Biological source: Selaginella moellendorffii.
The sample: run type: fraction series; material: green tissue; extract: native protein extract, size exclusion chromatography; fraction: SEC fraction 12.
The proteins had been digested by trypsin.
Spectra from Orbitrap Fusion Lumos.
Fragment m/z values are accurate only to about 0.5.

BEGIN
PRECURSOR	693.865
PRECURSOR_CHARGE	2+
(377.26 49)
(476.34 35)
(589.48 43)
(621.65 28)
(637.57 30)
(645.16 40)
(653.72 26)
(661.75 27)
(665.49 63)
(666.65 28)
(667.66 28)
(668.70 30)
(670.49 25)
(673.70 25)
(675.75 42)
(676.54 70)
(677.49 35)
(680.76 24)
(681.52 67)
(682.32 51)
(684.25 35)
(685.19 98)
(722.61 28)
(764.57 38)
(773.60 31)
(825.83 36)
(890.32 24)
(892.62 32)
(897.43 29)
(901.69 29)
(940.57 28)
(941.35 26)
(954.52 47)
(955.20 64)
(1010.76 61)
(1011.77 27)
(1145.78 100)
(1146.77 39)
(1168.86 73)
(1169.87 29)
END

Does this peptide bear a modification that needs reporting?
No, nothing to report.

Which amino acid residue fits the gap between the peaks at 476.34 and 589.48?
For a gap of 113.14, the match is leucine or isoleucine (L/I), with residue mass 113.08.

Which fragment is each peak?
y3	377.26
y4	476.34
y5	589.48
y11 2+	637.57
prec-H2O 2+	685.19
y7	773.60
y8	901.69
b9	1010.76
b9 isotope	1011.77
y10	1145.78
y10 isotope	1146.77

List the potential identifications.
IQDEQALLVSDR
Match probability: 99%

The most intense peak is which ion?
At m/z 1145.78 the ion is y10, which denotes the last 10 residues (DEQALLVSDR), charge 1+.